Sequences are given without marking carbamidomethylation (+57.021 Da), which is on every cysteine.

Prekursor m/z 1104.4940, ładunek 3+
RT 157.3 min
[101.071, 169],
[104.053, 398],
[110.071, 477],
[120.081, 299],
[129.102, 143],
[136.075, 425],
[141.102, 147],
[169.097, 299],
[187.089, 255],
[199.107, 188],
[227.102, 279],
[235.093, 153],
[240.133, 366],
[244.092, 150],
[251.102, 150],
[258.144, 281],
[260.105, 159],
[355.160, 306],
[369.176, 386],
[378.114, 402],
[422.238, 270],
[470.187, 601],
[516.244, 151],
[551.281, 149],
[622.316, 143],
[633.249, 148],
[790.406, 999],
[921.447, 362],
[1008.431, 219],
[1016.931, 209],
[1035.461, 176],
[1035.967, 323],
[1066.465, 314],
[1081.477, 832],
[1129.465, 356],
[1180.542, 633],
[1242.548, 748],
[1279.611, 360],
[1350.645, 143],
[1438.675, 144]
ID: MMDIDSEHLGIPEQDYSAVVCMPAAEFQK
Confidence in the match: fairly high, 90%
Other possibilities: nothing close
PTMs: only the fixed ones
Precursor error: -1.6 ppm
Matched intensity: 95%
Precursor neutral mass: 3310.460 Da
Stretches of unproven order: M1-D3, I4-G10, P12-S17, P23-A24, F27-K29
Explained peaks: y7 790.406, y9 1081.477, b11 1242.548, y10 1180.542, internal PEQD 470.187, H immonium 110.071, Y immonium 136.075, b3 378.114, M immonium 104.053, internal PAAE 369.176, internal PAA 240.133, y8 921.447, y11 1279.611, b10 1129.465, y18²⁺ isotope 1035.967, b19²⁺ 1066.465, internal PEQ 355.160, internal PA 169.097, F immonium 120.081, y2-NH3 258.144, internal PE 227.102, y3 422.238, b18²⁺ 1016.931, internal PE-CO 199.107, y18²⁺ 1035.461, Q immonium 101.071, internal VC 260.105, a2 235.093, internal PAAEF 516.244, internal YS 251.102, internal QD 244.092, y4 551.281, internal PEQDY 633.249, internal PA-CO 141.102, y1-H2O 129.102, y12 1350.645, y5 622.316

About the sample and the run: The biological source of the sample is Brugia malayi. Worm lysis in SDS/DTT, FASP trypsin digestion, optional Fbs1-GYR N-glycopeptide enrichment, PNGase F deglycosylation in 18O water; nanoLC C18 (Aurora 25 cm) 180 min gradient, Q Exactive, top-10 stepped-energy HCD, technical triplicates. The sample: material: whole worms; time: adult male; treatment: PNGase F deglycosylation in 18O water; extract: total tryptic peptides (no enrichment). Proteins were digested with trypsin. MS used: Q Exactive.